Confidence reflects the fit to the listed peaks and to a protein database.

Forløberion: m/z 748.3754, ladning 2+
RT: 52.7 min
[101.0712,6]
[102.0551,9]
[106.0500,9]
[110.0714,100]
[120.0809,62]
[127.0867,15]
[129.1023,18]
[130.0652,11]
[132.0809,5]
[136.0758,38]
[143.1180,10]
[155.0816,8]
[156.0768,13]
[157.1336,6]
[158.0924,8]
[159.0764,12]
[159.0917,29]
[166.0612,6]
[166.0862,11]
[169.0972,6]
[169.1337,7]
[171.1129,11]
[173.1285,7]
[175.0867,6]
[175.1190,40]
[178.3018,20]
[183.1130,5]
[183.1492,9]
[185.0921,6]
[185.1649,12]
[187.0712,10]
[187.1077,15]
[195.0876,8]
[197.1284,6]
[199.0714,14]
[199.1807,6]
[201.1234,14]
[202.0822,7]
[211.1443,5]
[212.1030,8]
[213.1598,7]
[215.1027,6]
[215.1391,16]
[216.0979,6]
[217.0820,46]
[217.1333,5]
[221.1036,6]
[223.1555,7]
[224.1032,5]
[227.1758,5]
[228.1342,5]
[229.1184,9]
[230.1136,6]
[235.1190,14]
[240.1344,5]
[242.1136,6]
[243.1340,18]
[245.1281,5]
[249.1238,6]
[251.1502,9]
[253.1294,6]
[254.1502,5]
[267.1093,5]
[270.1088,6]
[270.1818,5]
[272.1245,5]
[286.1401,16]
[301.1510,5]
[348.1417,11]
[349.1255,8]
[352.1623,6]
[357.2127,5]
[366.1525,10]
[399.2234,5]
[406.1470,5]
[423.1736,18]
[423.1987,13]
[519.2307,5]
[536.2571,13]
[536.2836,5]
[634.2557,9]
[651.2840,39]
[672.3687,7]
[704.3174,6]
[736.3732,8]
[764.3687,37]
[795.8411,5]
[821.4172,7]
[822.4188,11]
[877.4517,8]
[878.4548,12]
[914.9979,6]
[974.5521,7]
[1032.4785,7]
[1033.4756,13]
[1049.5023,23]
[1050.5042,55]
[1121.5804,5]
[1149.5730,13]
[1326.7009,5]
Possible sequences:
1. NNHGIDILGDVIES, 99%
Modified residues: none
Elemental formula: C63H102N18O24
Theoretical neutral mass: 1494.7314 Da
Share of listed intensity explained: 33%
Protein: Tyrosinase copper-binding domain-containing protein (O3P69_015327, A0AAW0T520)
Neutral mass: 1494.736 Da
Termini: one end was not made by the enzyme
Annotation: 102.06: Imm-E; 106.05: y1; 110.07: Imm-H; 217.08: y2-H2O; 272.12: internal GDV; 286.14: internal GID; 348.14: b3-H2O; 349.13: b3-NH3; 366.15: b3; 399.22: internal GIDI; 406.15: b4-NH3; 423.17: b4; 423.20: internal HGID; 519.23: b5-NH3; 536.26: b5; 634.26: b6-NH3; 651.28: b6; 736.37: a7; 764.37: b7; 877.45: b8; 1032.48: b10-NH3; 1049.50: b10

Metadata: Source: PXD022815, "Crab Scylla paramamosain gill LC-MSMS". Species sampled: Scylla paramamosain. The protease used was trypsin. Instrument used: Orbitrap Fusion Lumos. Fragmentation used: HCD.